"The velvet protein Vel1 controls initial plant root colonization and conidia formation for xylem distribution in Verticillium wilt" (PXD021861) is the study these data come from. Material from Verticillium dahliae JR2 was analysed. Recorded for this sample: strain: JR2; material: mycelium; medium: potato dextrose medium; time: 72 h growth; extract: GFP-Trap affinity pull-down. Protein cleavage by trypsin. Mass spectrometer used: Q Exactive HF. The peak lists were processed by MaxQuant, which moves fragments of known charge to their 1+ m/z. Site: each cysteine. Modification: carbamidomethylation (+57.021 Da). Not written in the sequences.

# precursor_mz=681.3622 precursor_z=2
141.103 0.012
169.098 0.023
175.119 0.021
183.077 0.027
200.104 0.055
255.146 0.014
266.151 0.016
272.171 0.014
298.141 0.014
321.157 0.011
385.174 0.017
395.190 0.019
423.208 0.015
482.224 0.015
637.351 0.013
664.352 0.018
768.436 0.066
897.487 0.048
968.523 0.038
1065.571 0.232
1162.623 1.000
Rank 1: AQPPAESPIAQPR (prob. 0.99)
Elemental formula: C59H96N18O19 | Mass error: -0.0 ppm | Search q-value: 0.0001 | Order taken from the database: A1-Q2, S7-Q11
Peaks accounted for:
141.10  int. PA-CO
169.10  int. PA
175.12  y1
183.08  b2-NH3
200.10  b2
255.15  y2-NH3
266.15  int. PPA
272.17  y2
298.14  int. PAE
385.17  int. PAES
395.19  int. PPAE
482.22  int. PPAES
768.44  y7
897.49  y8
968.52  y9
1065.57  y10
1162.62  y11